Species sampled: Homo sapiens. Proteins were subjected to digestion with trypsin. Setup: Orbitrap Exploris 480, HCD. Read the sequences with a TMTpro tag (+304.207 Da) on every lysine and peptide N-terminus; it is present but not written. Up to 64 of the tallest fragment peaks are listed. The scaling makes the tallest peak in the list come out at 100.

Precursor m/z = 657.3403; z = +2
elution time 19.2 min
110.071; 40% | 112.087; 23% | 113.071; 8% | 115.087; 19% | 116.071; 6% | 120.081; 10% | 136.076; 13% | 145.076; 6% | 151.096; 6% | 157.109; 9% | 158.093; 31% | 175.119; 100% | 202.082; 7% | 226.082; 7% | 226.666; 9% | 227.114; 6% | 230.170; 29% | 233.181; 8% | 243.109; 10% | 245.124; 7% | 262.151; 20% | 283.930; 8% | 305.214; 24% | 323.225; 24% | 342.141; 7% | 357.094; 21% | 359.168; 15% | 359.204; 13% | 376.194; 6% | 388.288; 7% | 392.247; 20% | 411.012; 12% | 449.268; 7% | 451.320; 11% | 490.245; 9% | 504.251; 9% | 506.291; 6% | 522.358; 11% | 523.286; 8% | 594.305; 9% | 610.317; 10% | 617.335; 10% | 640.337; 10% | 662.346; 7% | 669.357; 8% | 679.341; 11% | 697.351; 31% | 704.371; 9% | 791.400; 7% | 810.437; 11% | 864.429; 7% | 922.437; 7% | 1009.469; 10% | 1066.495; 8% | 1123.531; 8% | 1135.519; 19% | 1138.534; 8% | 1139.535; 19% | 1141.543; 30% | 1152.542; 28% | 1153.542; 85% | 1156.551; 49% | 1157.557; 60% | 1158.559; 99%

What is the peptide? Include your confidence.
SMSSLQNSR
Estimated confidence: 99%

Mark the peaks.
y1 = 175.119, y2 = 262.151, y3 = 376.194, y4 = 504.251, y5 = 617.335, y6 = 704.371, y7 = 791.400, y8 = 922.437, b1 = 392.247, b2 = 523.286, b3 = 610.317, b4 = 697.351, b5 = 810.437, y1-H2O = 157.109, y1-NH3 = 158.093, y2-NH3 = 245.124, y3-NH3 = 359.168, b4-H2O = 679.341, a4 = 669.357, R-NH3 immonium = 112.087, tag ion = 305.214

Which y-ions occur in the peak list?
y1, y2, y3, y4, y5, y6, y7 and y8.

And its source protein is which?
Golgin subfamily B member 1 (GOLGB1, Q14789), residues 2739 to 2747.